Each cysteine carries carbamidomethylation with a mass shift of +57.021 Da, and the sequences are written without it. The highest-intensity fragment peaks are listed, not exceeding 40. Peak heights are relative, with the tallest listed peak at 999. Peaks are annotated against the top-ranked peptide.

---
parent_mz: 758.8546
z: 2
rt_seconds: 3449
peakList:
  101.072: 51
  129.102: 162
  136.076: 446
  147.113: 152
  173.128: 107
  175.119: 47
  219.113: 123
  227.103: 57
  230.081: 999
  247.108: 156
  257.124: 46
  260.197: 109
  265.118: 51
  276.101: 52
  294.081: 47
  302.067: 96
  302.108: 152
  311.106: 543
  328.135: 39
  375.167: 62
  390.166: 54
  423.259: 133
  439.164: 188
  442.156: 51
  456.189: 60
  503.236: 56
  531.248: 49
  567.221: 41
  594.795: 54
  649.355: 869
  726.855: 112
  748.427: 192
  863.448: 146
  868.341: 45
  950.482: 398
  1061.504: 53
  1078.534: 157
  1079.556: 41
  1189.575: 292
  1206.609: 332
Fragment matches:
649.355	y5
311.106	b2
136.076	Imm-Y
950.482	y8
1206.609	y10
1189.575	y10-NH3
748.427	y6
439.164	b3
129.102	y1-H2O
1078.534	y9
247.108	b2-CH4SO
147.113	y1
863.448	y7
423.259	y3
726.855	prec-CH4SO²⁺
260.197	y2
375.167	b3-CH4SO
227.103	int. PE
390.166	int. PEY
594.795	y10-H2O²⁺
1061.504	y9-NH3
276.101	int. M(+15.99)Q
101.072	Imm-Q
257.124	int. QQ
868.341	b7
567.221	b4
Possible sequences:
1. YM(+15.99)QQSDVPEYLK	99%
Molecular formula: C67H101N15O23S
Calculated mass: 1515.6915 Da
Error: +2.0 ppm
Share of listed intensity explained: 72%
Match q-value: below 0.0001

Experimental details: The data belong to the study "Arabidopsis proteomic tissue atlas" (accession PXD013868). The sample material stems from Arabidopsis thaliana. Conditions of this sample: strain: Columbia-0; genotype: wild type. Digested with trypsin. Fragmentation by HCD; spectra measured on Q Exactive HF.